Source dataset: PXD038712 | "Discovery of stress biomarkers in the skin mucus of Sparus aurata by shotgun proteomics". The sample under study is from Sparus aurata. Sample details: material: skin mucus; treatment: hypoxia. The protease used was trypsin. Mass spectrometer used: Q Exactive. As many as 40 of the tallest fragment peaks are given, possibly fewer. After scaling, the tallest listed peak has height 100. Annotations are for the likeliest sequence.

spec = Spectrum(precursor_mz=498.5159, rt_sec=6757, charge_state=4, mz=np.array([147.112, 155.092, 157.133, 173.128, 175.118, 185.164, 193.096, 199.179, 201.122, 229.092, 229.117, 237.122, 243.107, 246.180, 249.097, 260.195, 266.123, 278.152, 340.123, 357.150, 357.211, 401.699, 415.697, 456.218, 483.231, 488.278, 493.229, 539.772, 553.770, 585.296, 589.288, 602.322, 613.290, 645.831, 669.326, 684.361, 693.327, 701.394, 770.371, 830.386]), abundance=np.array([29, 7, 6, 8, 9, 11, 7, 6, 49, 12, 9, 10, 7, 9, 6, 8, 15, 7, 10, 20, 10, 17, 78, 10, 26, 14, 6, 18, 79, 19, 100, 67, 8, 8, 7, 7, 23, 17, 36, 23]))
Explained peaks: y1 +K 147.112, y2 +V 246.180, y4 +NQ 488.278, y5 +N 602.322, y6 +V 701.394, b2 +HQ 266.123, b6 693.327, b7 +H 830.386, b7²⁺ 415.697, b9²⁺ +YL 553.770, b10²⁺ +A 589.288, b11²⁺ +L 645.831, y3-NH3 357.211, y5-NH3 585.296, y6-NH3 684.361, b2-NH3 249.097, internal-ID-CO 201.122, internal-NN 229.092, internal-ID 229.117, internal-NQ 243.107, internal-NNQ 357.150, internal-VNNQ 456.218
Ranking:
- HQAQIDHYLALVNNQVK (0.99)
Formula: C88H139N27O26
Theoretical neutral mass: 1990.0385 Da
Share of listed intensity explained: 75%
Bond coverage: 10 of 16
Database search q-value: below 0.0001
Protein: Reticulon (rtn4a, A0A671YGD4)
Species: Sparus aurata
Residues the ladder does not order: H1-Q2, A3-D6, Y8-L9, N14-Q15